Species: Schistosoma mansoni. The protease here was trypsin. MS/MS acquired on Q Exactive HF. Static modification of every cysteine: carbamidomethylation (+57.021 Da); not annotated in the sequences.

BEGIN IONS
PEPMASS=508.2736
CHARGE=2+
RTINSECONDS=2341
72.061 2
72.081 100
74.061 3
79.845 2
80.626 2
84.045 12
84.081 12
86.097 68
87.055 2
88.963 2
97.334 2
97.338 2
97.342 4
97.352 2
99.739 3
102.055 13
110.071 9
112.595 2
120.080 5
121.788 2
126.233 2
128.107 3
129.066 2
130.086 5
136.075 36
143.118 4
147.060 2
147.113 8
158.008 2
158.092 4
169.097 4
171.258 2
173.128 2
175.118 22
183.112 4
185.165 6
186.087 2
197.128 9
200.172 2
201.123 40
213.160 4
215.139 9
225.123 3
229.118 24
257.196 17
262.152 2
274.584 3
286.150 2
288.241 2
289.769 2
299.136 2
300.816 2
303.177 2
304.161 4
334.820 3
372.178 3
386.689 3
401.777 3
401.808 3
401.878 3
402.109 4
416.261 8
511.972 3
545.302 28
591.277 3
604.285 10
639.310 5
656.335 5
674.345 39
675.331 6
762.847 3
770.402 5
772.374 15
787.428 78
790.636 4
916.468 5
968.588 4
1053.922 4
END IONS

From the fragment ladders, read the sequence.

The precursor m/z of 508.2736 at charge 2+ translates to a neutral mass of 1014.533 Da.

y series, read from the C-terminus, beginning at water plus a proton (19.018):
y1 175.118: +156.100 = R
y2 303.177: +128.059 = Q
y3 416.261: +113.084 = L/I
y4 545.302: +129.041 = E
y5 674.345: +129.043 = E
y6 787.428: +113.083 = L/I
y7 916.468: +129.040 = E
Last y ion to whole peptide (MH+): 99.07 = V

The peptide assignment is VELEELQR, for which the calculated mass is 1014.535 Da. The masses do not tell L from I, so that choice is not read from the ladders.

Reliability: 0.99
Annotated peaks:
72.081  imm V
84.045  imm E-18
86.097  imm L/I
102.055  imm E
158.092  y_1-17
175.118  y_1
201.123  a_2
229.118  b_2
286.150  y_2-17
303.177  y_2
372.178  int. ELE
416.261  y_3
545.302  y_4
656.335  y_5-18
674.345  y_5
770.402  y_6-17
787.428  y_6
916.468  y_7